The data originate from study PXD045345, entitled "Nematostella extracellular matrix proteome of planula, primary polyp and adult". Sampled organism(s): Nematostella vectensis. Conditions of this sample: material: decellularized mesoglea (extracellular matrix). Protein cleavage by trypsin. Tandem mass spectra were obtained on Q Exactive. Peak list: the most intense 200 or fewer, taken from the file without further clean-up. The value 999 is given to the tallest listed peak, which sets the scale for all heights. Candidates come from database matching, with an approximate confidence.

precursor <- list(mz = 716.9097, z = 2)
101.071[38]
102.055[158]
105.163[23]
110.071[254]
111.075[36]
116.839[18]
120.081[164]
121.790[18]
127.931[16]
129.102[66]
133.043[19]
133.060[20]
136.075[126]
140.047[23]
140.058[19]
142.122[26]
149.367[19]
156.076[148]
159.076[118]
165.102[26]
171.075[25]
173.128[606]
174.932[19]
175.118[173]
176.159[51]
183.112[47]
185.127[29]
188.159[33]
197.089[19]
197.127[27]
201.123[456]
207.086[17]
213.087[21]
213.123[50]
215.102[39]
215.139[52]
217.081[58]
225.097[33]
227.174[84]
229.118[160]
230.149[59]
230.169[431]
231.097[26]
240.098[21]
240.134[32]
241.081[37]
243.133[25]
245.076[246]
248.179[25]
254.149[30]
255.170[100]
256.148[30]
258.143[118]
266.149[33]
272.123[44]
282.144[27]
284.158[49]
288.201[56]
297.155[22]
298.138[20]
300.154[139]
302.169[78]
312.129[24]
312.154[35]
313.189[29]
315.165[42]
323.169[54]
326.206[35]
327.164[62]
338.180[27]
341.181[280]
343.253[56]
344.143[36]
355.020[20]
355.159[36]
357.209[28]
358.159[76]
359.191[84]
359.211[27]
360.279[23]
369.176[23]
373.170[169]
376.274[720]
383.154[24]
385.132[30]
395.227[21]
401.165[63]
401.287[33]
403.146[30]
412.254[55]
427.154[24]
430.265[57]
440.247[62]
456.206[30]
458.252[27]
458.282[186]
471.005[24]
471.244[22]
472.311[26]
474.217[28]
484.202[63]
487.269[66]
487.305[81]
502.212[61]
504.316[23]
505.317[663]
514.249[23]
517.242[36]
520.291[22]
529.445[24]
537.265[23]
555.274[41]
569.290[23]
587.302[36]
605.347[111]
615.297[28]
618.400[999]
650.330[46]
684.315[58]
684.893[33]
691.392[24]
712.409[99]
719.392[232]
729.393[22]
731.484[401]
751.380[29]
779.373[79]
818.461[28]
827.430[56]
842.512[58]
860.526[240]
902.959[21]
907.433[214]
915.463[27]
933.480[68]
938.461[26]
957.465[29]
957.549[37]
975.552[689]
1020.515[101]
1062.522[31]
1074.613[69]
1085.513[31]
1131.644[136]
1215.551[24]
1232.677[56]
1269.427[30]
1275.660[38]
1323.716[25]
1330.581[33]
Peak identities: 376.274 is y1 +K[+229.1629], 505.317 is y2 +E, 618.400 is y3 +L, 731.484 is y4 +I, 860.526 is y5 +E, 975.552 is y6 +D, 1074.613 is y7 +V, 1131.644 is y8 +G, 201.123 is b2 +SL, 302.169 is b3 +T, 359.191 is b4 +G, 487.305 is y2-18, 842.512 is y5-18, 957.549 is y6-18, 183.112 is b2-18, 284.158 is b3-18, 341.181 is b4-18, 440.247 is b5-18, 555.274 is b6-18, 684.315 is b7-18, 173.128 is a2, 159.076 is int. TG, 197.127 is int. LT-18, 215.102 is int. VD, 215.139 is int. LT, 217.081 is int. DE-28, 227.174 is int. IL, 240.134 is int. TGV-18, 243.133 is int. EI, 245.076 is int. DE, 258.143 is int. TGV, 272.123 is int. GVD, 344.143 is int. VDE, 358.159 is int. DEI, 373.170 is int. TGVD, 401.165 is int. GVDE, 471.244 is int. DEIL, 102.055 is immonium E, 230.169 is whole tag
First choice: SLTGVDEILEK[+229.1629], 0.99
Formula: C60[13C]4H110N13[15N]O22
Calculated monoisotopic mass: 1431.8024 Da
Bonds covered: 9 of 10
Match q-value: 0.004
Protein: Laminin subunit beta-1 (NEMVEDRAFT_v1g187372, A7S9X8)
Position in protein: 1525-1535